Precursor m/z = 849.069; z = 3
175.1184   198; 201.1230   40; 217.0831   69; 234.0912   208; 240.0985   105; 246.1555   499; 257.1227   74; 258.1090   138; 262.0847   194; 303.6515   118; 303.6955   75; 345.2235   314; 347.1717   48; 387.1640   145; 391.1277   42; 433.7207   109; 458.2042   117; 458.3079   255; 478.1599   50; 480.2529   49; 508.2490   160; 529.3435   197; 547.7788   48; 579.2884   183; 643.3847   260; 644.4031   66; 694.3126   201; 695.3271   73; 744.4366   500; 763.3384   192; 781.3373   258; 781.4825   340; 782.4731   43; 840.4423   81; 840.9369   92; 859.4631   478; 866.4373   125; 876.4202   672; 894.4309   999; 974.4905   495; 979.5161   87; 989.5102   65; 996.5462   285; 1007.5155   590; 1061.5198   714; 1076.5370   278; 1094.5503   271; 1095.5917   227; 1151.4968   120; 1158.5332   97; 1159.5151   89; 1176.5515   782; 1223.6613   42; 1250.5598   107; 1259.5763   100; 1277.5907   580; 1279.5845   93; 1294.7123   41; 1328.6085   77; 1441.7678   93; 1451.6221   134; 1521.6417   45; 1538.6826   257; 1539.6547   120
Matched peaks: no assignments
Ranking: no reliable match
Observed mass: 2544.185 Da

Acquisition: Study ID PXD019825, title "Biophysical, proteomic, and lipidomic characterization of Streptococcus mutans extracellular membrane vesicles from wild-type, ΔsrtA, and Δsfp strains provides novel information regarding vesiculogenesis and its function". The sample was obtained from Streptococcus mutans serotype C. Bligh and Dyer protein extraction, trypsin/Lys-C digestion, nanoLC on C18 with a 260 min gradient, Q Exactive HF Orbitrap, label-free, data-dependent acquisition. Recorded for this sample: material: cytoplasmic membrane; medium: Terleckyj defined medium; genotype: wild type. Enzyme: trypsin. Measured on Q Exactive HF.